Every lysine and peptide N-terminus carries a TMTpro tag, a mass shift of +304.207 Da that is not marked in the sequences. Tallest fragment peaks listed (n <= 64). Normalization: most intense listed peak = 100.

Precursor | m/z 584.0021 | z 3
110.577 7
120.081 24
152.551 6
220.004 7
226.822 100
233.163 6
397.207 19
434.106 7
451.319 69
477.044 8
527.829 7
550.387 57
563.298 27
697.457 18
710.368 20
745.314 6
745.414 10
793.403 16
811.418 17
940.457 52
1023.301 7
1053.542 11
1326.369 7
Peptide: Q[Deamidated]EFTELFVK [0.98]
Chemical formula: C70[13C]14H130N12[15N]4O23; Calculated mass: 1748.9846 Da; Protein: Large ribosomal subunit protein bL21 (rplU, Q6MGS3); Location: 90-98; Measured neutral mass: 1748.984 Da; Order not fixed by the main ion series: Q1-E2
Ions assigned: 451.32 [y1] | 550.39 [y2] | 697.46 [y3] | 563.30 [b2] | 710.37 [b3] | 811.42 [b4] | 940.46 [b5] | 1053.54 [b6] | 793.40 [b4-H2O] | 120.08 [imm(F)]

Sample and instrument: Cleaved with trypsin. These spectra were measured on Orbitrap Fusion Lumos.